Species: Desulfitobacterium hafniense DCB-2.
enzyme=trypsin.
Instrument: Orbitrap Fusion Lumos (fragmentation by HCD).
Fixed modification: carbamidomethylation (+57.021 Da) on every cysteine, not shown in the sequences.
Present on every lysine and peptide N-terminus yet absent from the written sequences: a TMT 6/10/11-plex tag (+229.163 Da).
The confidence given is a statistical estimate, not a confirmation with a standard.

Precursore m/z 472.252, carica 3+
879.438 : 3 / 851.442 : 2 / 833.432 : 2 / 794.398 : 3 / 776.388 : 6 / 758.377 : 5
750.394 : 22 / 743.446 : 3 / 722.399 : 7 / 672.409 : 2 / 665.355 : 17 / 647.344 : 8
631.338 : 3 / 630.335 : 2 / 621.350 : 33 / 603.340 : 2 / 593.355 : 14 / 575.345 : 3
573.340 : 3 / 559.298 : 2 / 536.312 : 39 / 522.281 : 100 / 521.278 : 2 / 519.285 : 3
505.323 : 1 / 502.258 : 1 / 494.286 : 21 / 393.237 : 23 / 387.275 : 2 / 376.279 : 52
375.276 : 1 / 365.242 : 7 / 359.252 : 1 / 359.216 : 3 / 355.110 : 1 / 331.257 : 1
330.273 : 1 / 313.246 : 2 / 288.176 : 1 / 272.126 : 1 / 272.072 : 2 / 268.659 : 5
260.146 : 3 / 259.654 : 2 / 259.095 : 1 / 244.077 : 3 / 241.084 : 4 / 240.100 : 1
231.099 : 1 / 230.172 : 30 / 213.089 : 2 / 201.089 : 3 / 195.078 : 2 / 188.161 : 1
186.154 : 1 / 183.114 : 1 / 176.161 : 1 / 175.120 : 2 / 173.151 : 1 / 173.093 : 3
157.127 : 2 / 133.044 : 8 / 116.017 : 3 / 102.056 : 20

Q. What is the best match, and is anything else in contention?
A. YEVEECK
How sure: high, 99%

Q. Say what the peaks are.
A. 376.279 y1 +K | 536.312 y2 +C | 268.659 y2++ | 665.355 y3 +E | 794.398 y4 +E | 393.237 b1 +Y | 522.281 b2 +E | 621.350 b3 +V | 750.394 b4 +E | 879.438 b5 +E | 359.252 y1-NH3 | 519.285 y2-NH3 | 260.146 y2-NH3++ | 647.344 y3-H2O | 776.388 y4-H2O | 603.340 b3-H2O | 365.242 a1 | 494.286 a2 | 593.355 a3 | 722.399 a4 | 851.442 a5 | 231.099 internal EE-CO | 241.084 internal EE-H2O | 259.095 internal EE | 102.056 imm. E | 133.044 imm. C(cam) | 230.172 tag ion

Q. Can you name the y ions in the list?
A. y1, y2, y3 and y4.

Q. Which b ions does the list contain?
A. b1, b2, b3, b4 and b5.

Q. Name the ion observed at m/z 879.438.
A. That's b5 at m/z 879.438, in other words the first 5 residues (YEVEE), charge 1+.

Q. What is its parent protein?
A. DNA-directed RNA polymerase subunit beta (rpoB, B8G1V8), residues 74 to 80.